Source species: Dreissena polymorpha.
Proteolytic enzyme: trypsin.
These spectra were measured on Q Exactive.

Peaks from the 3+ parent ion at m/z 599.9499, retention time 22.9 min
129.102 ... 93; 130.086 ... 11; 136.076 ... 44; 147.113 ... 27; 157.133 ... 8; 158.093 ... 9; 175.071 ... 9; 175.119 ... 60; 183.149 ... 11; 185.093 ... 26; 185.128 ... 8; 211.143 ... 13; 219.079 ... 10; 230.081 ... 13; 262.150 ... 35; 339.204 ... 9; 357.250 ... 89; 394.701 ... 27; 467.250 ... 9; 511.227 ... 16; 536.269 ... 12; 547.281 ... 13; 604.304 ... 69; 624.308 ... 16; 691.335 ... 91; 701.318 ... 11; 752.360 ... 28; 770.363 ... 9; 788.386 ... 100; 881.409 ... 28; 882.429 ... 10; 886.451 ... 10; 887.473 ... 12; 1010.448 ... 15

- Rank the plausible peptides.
  SSQAHLQEEPSGGVESR
Estimated confidence: firm, 99%
Lower-ranked matches: none close

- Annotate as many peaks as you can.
  158.093 → y1-NH3
175.071 → b2
175.119 → y1
185.093 → PS internal
262.150 → y2
394.701 → y8^2+
511.227 → b5
547.281 → y5
604.304 → y6
624.308 → b6
691.335 → y7
752.360 → b7
788.386 → y8
881.409 → b8
1010.448 → b9

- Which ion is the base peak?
  Peak at m/z 788.386, assigned y8: the last 8 residues (PSGGVESR), charge 1+.